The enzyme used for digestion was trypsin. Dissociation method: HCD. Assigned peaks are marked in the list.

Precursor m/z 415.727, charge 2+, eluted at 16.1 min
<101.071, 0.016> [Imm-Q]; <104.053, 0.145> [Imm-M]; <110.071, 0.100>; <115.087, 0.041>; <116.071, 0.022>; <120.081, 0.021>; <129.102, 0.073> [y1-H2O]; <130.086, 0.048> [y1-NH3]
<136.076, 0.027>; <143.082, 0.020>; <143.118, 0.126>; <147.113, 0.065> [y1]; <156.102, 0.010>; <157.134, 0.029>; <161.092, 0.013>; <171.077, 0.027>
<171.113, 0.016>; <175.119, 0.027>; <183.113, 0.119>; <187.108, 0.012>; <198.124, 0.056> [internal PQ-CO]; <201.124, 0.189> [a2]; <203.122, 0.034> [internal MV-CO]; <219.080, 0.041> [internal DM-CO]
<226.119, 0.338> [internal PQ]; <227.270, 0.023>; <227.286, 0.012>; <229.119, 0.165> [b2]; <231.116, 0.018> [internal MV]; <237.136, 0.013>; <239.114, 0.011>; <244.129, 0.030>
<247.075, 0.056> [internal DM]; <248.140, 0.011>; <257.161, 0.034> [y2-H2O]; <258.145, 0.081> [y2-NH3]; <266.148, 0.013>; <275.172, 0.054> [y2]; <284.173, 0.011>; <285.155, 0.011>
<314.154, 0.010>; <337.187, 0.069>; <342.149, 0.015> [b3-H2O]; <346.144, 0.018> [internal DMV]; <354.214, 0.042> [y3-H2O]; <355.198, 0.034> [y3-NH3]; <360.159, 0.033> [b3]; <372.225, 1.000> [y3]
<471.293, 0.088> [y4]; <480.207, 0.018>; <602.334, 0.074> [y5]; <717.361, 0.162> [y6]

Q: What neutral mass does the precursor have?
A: M = (m/z − 1.00728) × 2 = 829.439 Da.

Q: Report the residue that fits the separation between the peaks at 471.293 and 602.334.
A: The gap equals 131.041 and corresponds to methionine (M), which has a residue mass of 131.040.

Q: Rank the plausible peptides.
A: LDMVPQK
Certainty: 0.99

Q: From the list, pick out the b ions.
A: b2 and b3.

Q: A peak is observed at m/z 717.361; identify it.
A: mz=717.361; ion=y6; description=the last 6 residues (DMVPQK), charge 1+